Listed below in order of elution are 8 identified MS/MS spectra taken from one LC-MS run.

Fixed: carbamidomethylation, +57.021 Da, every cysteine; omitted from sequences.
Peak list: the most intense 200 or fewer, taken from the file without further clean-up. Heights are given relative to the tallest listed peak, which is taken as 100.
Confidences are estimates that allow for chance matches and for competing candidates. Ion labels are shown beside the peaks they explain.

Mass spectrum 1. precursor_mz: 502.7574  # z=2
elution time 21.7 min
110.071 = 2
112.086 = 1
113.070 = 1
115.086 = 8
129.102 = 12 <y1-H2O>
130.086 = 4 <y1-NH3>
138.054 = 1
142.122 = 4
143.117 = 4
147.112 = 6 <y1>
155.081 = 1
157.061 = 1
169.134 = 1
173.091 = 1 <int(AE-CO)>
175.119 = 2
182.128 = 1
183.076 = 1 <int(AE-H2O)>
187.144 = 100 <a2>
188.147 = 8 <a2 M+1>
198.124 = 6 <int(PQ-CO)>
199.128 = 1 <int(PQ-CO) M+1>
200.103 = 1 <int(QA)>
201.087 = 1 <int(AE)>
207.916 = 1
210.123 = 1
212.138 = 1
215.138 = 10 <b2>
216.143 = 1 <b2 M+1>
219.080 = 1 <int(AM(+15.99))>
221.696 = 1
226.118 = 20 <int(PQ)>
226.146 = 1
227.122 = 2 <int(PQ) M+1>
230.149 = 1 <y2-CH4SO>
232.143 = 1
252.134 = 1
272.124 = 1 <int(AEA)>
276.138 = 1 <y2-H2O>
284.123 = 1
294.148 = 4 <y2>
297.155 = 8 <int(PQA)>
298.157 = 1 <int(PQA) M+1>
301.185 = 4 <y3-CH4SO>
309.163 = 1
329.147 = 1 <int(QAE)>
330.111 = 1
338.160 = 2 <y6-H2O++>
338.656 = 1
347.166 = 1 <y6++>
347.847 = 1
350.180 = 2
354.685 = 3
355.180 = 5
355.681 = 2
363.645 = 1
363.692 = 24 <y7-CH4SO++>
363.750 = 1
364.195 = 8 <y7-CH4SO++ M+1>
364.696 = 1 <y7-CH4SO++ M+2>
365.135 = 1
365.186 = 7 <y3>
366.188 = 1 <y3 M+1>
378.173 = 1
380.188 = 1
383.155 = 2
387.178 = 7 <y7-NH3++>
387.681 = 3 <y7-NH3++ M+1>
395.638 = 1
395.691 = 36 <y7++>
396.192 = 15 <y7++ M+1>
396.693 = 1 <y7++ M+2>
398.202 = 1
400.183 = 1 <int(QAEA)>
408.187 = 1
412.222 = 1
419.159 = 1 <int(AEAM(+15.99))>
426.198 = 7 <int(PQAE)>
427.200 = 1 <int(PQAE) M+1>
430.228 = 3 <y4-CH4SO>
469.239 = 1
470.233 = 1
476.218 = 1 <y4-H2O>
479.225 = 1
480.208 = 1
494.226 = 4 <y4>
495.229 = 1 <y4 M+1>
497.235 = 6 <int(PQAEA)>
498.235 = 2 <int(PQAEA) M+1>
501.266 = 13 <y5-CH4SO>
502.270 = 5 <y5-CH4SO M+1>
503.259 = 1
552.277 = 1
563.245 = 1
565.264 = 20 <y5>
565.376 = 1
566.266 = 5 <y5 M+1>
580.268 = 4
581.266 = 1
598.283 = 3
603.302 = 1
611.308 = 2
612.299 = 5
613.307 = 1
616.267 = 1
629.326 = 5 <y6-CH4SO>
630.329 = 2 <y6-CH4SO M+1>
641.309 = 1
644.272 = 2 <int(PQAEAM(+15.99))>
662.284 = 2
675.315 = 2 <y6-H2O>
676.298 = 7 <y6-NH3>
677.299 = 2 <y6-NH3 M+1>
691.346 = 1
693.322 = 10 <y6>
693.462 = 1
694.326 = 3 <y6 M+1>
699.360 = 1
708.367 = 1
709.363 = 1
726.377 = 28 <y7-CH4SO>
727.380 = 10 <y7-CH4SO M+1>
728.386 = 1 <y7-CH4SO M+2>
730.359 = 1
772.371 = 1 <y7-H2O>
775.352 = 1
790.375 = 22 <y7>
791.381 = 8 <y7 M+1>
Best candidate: TIPQAEAM(+15.99)K
ID confidence: 0.99
Formula: C42H73N11O15S
Explained intensity: 84%
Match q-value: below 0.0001
Protein: Adenylate kinase (adk, Q1LR08)
Protein positions: 89-97
Organism: Cupriavidus metallidurans
Observed mass: 1003.500 Da

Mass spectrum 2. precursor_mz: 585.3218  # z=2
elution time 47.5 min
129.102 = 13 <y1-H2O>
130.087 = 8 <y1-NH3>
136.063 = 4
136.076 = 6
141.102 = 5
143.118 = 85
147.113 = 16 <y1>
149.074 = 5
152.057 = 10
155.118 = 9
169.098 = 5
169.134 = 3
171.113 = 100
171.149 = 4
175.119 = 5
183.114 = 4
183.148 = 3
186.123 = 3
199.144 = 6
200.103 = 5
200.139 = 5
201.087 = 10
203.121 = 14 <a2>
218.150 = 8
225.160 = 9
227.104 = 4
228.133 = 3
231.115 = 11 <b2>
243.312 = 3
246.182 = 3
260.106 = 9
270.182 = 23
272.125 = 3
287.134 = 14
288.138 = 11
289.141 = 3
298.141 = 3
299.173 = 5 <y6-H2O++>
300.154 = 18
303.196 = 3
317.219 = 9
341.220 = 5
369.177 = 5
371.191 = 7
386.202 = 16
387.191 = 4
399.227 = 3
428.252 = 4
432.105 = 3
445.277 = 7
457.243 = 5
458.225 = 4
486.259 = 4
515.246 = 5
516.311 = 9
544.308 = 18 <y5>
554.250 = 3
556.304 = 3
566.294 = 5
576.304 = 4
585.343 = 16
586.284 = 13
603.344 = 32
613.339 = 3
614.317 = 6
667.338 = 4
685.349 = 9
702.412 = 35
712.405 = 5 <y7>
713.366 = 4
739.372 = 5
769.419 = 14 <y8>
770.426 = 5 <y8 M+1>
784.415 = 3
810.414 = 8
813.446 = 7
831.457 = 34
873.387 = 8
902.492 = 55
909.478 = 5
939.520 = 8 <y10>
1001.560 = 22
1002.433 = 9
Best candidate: VMGIGPAPATQK
ID confidence: 0.90
Formula: C51H88N14O15S
Explained intensity: 13%
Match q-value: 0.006
Protein: Beta-ketoadipyl-CoA thiolase (Rmet_3669, Q1LH35)
Protein positions: 293-304
Organism: Cupriavidus metallidurans
Observed mass: 1168.629 Da
Likely interfering peptide: APECFYVER, 2+, precursor 585.77. Ions: 169.098 is b2; 175.119 is y1; 298.141 is b3; 566.294 is y4; 873.387 is y6; 1002.433 is y7

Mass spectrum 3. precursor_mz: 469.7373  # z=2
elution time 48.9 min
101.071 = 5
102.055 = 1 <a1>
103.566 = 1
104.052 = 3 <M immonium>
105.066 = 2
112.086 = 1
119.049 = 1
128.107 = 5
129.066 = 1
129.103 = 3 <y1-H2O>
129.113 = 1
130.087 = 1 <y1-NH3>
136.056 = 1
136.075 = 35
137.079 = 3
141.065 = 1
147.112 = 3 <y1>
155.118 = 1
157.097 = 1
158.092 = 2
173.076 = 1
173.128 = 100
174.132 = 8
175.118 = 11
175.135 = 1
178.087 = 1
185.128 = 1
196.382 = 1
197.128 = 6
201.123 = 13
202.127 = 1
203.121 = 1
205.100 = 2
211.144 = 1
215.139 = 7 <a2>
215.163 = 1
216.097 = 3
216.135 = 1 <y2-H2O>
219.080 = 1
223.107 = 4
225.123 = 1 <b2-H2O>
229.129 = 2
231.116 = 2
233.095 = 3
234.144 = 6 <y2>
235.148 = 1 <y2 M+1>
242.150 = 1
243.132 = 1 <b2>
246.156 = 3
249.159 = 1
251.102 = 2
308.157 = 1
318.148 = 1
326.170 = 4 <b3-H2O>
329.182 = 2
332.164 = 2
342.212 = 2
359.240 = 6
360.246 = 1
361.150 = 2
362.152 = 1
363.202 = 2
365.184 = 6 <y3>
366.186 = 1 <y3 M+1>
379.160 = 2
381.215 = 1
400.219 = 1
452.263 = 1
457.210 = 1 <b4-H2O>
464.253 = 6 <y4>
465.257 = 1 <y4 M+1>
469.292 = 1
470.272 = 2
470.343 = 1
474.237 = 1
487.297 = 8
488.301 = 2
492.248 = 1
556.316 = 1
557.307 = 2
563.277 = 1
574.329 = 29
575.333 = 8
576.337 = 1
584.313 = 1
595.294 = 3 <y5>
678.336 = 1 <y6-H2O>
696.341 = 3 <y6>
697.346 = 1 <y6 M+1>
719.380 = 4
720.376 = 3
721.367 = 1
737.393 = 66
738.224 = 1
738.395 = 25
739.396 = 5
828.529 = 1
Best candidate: ELTMVMSK
ID confidence: 0.90
Formula: C39H71N9O13S2
Explained intensity: 12%
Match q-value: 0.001
Protein: Extra-cytoplasmic Solute Receptor (bug, Q1LS60)
Protein positions: 52-59
Organism: Cupriavidus metallidurans
Observed mass: 937.460 Da
Likely interfering peptide: SIYSQLAR, 2+, precursor 469.26. Ions: 175.118 is y1; 201.123 is b2; 246.156 is y2; 359.240 is y3; 487.297 is y4; 574.329 is y5; 737.393 is y6

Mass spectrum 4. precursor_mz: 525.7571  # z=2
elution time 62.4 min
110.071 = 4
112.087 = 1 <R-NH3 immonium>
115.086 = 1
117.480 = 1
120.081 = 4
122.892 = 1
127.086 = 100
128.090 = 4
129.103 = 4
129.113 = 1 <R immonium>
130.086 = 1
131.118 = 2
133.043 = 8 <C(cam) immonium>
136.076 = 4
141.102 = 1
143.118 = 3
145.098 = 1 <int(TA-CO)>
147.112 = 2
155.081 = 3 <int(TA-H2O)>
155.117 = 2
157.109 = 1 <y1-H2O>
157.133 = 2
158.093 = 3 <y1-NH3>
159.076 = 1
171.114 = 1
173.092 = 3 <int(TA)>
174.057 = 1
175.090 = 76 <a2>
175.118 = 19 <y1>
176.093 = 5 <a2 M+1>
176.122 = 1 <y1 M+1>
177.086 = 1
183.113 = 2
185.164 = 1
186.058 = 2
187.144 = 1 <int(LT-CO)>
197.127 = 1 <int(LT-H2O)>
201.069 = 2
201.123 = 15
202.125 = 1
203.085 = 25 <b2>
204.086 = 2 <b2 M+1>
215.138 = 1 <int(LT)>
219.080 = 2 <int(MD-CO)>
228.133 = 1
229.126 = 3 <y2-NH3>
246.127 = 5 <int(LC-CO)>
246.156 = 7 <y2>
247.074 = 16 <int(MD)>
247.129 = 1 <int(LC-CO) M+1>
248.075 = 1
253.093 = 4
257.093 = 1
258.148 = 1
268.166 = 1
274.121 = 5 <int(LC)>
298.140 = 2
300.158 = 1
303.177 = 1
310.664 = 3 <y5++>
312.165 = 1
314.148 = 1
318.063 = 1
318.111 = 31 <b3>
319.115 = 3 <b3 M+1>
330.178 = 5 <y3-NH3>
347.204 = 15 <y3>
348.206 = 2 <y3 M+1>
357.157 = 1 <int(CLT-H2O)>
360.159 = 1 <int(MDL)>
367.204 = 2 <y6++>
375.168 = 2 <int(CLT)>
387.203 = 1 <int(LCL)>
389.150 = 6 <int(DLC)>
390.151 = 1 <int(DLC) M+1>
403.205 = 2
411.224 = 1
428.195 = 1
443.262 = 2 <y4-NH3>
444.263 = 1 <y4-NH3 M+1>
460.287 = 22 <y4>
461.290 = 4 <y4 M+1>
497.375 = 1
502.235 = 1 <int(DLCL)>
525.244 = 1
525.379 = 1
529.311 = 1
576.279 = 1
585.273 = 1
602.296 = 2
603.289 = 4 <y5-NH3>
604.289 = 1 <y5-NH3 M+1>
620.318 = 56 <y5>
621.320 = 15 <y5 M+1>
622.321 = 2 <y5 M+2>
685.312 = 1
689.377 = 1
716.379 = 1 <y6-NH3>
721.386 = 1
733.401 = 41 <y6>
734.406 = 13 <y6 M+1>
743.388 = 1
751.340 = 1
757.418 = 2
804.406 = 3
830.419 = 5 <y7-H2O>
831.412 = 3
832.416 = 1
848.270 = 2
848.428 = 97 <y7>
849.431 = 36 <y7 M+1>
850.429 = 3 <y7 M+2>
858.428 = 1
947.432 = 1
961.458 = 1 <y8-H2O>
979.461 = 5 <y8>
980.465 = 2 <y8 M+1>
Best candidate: AMDLCLTAR
ID confidence: 0.99
Formula: C42H75N13O14S2
Explained intensity: 74%
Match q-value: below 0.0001
Protein: enoyl-CoA hydratase (paaF, Q1LIJ2)
Protein positions: 156-164
Organism: Cupriavidus metallidurans
Observed mass: 1049.500 Da

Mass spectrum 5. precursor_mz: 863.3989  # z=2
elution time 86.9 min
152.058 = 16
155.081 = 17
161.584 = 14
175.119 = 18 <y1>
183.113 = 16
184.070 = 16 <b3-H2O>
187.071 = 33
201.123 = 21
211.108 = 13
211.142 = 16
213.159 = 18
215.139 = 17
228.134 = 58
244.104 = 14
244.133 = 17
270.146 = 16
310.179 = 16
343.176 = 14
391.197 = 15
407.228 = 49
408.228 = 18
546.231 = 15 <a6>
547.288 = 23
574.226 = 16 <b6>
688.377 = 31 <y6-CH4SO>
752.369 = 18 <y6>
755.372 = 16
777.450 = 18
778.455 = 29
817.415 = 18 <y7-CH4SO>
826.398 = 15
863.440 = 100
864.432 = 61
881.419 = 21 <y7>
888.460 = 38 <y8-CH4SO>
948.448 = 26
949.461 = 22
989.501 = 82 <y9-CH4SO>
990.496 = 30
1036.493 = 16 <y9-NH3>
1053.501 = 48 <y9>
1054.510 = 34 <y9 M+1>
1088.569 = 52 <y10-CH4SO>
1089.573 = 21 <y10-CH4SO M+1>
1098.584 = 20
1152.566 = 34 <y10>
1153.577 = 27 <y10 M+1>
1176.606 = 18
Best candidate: GSGEGWVTAEYGM(+15.99)LPR
ID confidence: 0.90
Formula: C75H112N20O25S
Explained intensity: 39%
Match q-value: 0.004
Protein: Ribonuclease PH (rph, Q1LQ38)
Protein positions: 53-68
Organism: Cupriavidus metallidurans
Observed mass: 1724.783 Da

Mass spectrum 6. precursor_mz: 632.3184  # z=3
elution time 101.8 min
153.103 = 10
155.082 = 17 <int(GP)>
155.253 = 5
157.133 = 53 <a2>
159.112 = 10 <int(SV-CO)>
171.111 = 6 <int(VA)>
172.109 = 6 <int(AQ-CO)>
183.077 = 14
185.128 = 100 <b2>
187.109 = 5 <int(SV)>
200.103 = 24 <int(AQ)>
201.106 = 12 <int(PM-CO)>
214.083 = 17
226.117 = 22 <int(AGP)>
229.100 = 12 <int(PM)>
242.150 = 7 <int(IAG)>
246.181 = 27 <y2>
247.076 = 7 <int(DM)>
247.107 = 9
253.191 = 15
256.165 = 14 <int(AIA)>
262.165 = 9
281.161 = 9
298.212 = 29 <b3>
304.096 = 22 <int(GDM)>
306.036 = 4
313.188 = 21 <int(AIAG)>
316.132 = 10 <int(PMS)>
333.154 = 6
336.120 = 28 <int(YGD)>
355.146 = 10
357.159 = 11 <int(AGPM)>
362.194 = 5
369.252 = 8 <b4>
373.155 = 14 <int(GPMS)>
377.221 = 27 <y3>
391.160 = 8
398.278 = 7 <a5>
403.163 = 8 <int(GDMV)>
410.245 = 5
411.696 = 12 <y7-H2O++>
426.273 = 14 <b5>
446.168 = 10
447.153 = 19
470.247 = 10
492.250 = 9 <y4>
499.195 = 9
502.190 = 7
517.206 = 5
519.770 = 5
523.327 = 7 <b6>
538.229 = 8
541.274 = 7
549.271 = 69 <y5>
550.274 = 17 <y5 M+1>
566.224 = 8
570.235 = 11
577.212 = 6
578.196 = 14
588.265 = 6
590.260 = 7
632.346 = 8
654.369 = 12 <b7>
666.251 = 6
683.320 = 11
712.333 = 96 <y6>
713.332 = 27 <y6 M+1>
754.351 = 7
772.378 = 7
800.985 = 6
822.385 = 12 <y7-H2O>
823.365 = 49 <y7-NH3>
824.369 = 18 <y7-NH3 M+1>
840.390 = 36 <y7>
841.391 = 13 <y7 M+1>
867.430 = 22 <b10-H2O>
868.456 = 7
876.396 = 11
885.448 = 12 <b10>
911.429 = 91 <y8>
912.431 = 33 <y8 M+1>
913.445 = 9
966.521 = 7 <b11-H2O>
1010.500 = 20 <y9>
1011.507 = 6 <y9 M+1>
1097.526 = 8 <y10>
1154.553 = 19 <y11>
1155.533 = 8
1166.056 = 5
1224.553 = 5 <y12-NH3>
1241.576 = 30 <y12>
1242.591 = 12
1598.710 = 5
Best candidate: IAIAGPMSGSVAQYGDMVK
ID confidence: 0.99
Formula: C82H135N21O26S2
Explained intensity: 76%
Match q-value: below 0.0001
Protein: Leucine/isoleucine/valine transporter subunit, periplasmic-binding component of ABC superfamily (livK1, Q1LKG9)
Protein positions: 33-51
Organism: Cupriavidus metallidurans
Observed mass: 1893.933 Da

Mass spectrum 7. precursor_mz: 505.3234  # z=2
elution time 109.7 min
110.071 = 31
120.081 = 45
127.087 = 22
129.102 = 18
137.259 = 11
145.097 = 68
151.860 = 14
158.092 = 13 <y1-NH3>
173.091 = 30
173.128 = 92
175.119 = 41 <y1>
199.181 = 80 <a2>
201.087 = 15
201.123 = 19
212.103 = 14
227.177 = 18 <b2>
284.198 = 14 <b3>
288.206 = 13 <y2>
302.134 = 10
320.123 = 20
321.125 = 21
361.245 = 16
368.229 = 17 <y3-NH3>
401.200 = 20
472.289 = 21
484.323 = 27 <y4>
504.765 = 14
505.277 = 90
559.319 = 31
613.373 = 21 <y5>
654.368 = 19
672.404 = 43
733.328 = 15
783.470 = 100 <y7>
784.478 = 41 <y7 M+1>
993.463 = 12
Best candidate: LLGLEVPIR
ID confidence: 0.99
Formula: C47H84N12O12
Explained intensity: 35%
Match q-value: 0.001
Protein: NADH-quinone oxidoreductase subunit D (nuoD, Q1LPW0)
Protein positions: 85-93
Organism: Cupriavidus metallidurans
Observed mass: 1008.632 Da

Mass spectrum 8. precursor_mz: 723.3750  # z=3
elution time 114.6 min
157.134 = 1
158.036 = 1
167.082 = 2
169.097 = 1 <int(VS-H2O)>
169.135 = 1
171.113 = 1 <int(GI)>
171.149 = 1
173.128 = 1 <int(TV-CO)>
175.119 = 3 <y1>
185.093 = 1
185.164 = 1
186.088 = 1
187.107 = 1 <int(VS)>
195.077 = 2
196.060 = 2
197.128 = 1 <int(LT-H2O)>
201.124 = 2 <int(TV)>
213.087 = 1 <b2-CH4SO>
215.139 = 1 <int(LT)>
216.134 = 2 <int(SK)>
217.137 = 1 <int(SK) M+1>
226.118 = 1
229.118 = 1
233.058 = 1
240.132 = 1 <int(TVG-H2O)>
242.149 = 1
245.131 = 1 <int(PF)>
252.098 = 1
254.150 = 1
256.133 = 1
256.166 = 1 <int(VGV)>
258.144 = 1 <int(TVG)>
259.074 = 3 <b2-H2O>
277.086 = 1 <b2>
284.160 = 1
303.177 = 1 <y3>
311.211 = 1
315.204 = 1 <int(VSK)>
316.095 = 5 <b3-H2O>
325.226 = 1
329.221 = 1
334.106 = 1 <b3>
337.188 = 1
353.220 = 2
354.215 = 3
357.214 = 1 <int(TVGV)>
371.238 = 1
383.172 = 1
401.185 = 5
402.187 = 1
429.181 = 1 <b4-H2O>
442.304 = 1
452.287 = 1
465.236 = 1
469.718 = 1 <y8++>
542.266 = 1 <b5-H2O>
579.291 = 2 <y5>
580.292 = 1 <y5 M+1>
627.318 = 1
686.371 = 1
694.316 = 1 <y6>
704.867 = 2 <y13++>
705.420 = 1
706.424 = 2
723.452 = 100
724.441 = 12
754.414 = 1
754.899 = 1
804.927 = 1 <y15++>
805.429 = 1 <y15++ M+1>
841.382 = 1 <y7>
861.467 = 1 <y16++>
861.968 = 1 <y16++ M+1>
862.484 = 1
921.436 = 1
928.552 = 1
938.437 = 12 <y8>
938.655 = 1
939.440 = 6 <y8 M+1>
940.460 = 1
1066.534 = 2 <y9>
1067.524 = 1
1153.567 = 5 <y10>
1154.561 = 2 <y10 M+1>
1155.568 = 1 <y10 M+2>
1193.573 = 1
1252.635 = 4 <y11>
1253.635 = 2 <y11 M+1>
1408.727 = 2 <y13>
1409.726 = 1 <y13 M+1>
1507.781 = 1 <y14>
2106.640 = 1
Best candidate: EM(+15.99)GILTVGVVSKPFDFEGAR
ID confidence: 0.99
Formula: C97H154N24O30S
Explained intensity: 34%
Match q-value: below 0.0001
Protein: Cell division protein FtsZ (ftsZ, Q1LIN1)
Protein positions: 122-141
Organism: Cupriavidus metallidurans
Observed mass: 2167.103 Da

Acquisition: Organism of origin: Cupriavidus metallidurans CH34. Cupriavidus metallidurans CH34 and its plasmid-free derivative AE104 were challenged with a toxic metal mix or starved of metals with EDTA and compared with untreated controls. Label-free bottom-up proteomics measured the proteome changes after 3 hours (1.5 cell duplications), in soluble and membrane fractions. Conditions of this sample: medium: Tris-buffered mineral salt medium with sodium gluconate. Digestion of the proteins employed trypsin. MS2 spectra: HCD, acquired on Orbitrap Exploris 480.